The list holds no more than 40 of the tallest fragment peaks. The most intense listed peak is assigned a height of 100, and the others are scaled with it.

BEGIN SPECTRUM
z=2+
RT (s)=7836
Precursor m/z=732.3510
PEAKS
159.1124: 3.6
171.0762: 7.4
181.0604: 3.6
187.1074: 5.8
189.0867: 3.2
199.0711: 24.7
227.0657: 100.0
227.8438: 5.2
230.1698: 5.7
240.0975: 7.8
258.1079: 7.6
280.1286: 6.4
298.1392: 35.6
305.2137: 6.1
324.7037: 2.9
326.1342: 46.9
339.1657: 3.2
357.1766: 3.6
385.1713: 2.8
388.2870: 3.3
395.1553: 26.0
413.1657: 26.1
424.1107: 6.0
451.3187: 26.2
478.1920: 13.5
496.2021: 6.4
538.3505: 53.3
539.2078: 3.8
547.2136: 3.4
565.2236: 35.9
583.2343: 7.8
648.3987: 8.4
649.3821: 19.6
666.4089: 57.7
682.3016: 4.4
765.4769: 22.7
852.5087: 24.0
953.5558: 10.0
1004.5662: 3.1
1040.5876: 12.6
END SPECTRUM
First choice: (+42.01)-S(+79.97)DVSTSVQSK(+304.21) (0.99)
Precursor error: -0.2 ppm
Matched intensity: 67%
Protein's organism: Homo sapiens
Residues the ladder does not order: S1-V3
Assigned peaks: 451.32 -> y1, 538.35 -> y2, 666.41 -> y3, 765.48 -> y4, 852.51 -> y5, 953.56 -> y6, 1040.59 -> y7, 424.11 -> b3, 648.40 -> y3-H2O, 649.38 -> y3-NH3, 227.07 -> b2-H3PO4, 326.13 -> b3-H3PO4, 413.17 -> b4-H3PO4, 159.11 -> VS-CO internal, 171.08 -> ST-H2O internal, 187.11 -> VS internal, 189.09 -> ST internal, 305.21 -> tag ion

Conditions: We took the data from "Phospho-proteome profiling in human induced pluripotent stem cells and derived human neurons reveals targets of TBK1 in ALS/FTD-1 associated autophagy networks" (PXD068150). The sample comes from Homo sapiens. Recorded for this sample: method: TMTpro 18-plex, Orbitrap HCD MS2. Cleaved with trypsin. Fragmentation was done with HCD.